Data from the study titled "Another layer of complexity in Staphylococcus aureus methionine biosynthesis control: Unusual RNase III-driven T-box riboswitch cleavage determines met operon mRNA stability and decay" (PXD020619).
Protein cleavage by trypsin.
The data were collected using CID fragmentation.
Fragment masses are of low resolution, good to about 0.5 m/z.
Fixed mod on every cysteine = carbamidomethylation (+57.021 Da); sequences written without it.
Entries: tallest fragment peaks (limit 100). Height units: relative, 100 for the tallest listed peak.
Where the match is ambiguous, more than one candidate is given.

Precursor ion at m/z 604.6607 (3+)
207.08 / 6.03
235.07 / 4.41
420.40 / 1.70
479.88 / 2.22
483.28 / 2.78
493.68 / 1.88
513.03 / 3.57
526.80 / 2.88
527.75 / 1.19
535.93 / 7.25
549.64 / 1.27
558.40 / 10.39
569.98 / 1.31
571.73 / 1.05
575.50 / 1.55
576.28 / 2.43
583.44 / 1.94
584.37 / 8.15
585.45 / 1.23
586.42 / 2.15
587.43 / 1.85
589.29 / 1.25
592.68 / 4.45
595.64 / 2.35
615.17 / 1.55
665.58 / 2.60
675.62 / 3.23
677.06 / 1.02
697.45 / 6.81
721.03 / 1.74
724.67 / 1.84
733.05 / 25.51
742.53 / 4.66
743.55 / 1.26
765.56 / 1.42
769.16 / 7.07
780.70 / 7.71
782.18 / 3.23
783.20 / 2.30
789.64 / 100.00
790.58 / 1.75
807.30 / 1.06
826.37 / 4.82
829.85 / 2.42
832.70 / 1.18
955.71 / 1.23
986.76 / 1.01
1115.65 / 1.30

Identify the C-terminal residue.
Lysine, written K.

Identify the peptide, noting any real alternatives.
SFIDR[Label:13C(6)15N(4)]LPFELTEAQK[Label:13C(6)15N(2)]
Confidence: very strong
Also possible: -

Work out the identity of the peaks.
* 207.08 = a2
* 235.07 = b2
* 483.28 = y4
* 535.93 = y9++
* 558.40 = b9++
* 584.37 = y5
* 585.45 = y5 isotope
* 665.58 = b11++
* 675.62 = y11++
* 697.45 = y6
* 733.05 = y12++
* 742.53 = b6
* 743.55 = b6 isotope
* 789.64 = y13++
* 826.37 = y7
* 1115.65 = b9

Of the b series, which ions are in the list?
b2, b6, b9 and b11.

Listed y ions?
y4, y5, y6, y7, y9, y11, y12 and y13.